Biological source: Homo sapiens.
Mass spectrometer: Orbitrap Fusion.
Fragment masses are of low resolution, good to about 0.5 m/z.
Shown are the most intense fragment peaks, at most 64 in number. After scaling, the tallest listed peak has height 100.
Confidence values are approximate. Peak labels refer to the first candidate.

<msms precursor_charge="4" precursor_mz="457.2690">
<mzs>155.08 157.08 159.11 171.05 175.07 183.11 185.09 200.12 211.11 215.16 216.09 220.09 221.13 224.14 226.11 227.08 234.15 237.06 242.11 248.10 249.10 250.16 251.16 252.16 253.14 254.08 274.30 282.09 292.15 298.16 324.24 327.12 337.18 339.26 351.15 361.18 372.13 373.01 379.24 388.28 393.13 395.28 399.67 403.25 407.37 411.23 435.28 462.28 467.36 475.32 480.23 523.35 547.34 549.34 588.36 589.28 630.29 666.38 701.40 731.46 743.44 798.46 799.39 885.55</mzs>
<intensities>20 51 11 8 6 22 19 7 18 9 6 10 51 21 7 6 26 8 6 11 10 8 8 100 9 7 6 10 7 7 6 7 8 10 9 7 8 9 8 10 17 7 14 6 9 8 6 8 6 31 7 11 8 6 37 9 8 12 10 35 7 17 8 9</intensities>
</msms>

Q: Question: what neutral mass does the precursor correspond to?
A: 1825.047 Da, calculated as (m/z − 1.00728) × 4.

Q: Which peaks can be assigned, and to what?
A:
m/z 155.08: y(1)
m/z 234.15: y(2)-H2O
m/z 252.16: y(2)
m/z 351.15: a(3) or y(6)^2
m/z 361.18: b(3)-H2O
m/z 379.24: b(3)
m/z 388.28: y(3)
m/z 462.28: b(8)-H2O^2
m/z 475.32: y(4)
m/z 523.35: y(9)^2
m/z 588.36: y(5)
m/z 589.28: y(5) isotope
m/z 701.40: y(6)
m/z 798.46: y(7)
m/z 799.39: y(7) isotope
m/z 885.55: y(8)

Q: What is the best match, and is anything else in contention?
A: IK(+8)ELTSTC(cam)SPIISK(+8)PK(+8)
Confidence in the match: 0.99

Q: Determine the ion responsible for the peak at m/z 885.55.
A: m/z 885.55 corresponds to y(8), i.e. the last 8 residues (SPIISKPK), charge 1+.

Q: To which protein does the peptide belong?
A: Heat shock 70 kDa protein 4 (HSPA4, P34932), residues 772 to 787.

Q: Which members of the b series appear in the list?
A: b3.